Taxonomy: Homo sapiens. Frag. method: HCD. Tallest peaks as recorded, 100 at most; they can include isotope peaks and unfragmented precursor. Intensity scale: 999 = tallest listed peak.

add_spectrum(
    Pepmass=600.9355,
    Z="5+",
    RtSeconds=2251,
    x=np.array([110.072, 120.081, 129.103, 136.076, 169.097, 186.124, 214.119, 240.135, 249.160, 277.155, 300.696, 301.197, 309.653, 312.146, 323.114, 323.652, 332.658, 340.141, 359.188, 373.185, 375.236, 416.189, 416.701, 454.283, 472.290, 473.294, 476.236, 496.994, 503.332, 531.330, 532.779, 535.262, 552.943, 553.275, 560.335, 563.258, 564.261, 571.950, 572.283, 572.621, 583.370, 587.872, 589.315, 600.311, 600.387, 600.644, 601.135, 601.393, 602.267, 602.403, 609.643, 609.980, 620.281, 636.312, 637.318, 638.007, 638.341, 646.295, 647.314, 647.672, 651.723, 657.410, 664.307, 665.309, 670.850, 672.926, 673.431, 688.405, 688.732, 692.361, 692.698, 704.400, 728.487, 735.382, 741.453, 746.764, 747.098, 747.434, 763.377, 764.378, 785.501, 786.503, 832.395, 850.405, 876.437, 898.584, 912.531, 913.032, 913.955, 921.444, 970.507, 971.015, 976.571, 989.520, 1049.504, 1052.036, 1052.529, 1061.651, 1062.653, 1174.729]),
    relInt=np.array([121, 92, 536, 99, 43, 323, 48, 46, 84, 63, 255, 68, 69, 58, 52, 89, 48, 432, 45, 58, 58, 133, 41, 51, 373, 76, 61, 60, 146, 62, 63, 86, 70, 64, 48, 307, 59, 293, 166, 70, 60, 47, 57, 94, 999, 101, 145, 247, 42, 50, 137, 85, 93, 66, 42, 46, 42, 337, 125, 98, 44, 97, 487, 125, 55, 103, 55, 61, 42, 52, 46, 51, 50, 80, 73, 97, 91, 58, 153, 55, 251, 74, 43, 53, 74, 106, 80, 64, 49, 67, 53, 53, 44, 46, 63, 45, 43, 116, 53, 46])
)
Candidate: RDGSFTVSAQKNVEHGIIYIGKPSLRK
Confidence: 99%
Molecular formula: C133H218N40O39; Calculated mass: 2999.6305 Da; Share of listed intensity explained: 61%; Bond coverage: 18 of 26; Protein: Calcium uptake protein 2, mitochondrial (MICU2, Q8IYU8); Protein's organism: Homo sapiens
Identified fragments: 129.103 -> y1-H2O | 664.307 -> b6 | 646.295 -> b6-H2O | 186.124 -> int. GK | 563.258 -> b5 | 571.950 -> b16³⁺ | 300.696 -> y5²⁺ | 785.501 -> y7 | 572.283 -> b16³⁺ 13C | 763.377 -> b7 | 503.332 -> y4 | 609.643 -> b17³⁺ | 416.189 -> b4 | 665.309 -> b6 13C | 110.072 -> immonium H | 1061.651 -> y9 | 898.584 -> y8 | 672.926 -> y12²⁺ | 136.076 -> immonium Y | 746.764 -> y20³⁺ | 120.081 -> immonium F | 747.098 -> y20³⁺ 13C | 323.652 -> b6-H2O²⁺ | 535.262 -> a5 | 609.980 -> b17³⁺ 13C | 249.160 -> int. IY-CO | 912.531 -> y16²⁺ | 735.382 -> a7 | 786.503 -> y7 13C | 741.453 -> y13²⁺ | 552.943 -> b15³⁺ | 572.621 -> b16³⁺ 13C2 | 301.197 -> y5²⁺ 13C | 921.444 -> b9 | 636.312 -> a6 | 553.275 -> b15³⁺ 13C | 913.032 -> y16²⁺ 13C | 277.155 -> int. IY | 1049.504 -> b10 | 531.330 -> y9²⁺ | 564.261 -> b5 13C | 373.185 -> b7-H2O²⁺ | 747.434 -> y20³⁺ 13C2 | 673.431 -> y12²⁺ 13C | 764.378 -> b7 13C | 971.015 -> b18²⁺ 13C | 970.507 -> b18²⁺ | 1062.653 -> y9 13C | 850.405 -> b8 | 728.487 -> y6 | 913.955 -> b17²⁺ | 214.119 -> int. NV | 332.658 -> b6²⁺ | 587.872 -> y10²⁺ | 1174.729 -> y10 | 1052.036 -> b19²⁺ | 976.571 -> y17²⁺ | 1052.529 -> b19²⁺ 13C | 832.395 -> b8-H2O | 637.318 -> a6 13C | 416.701 -> b8-H2O²⁺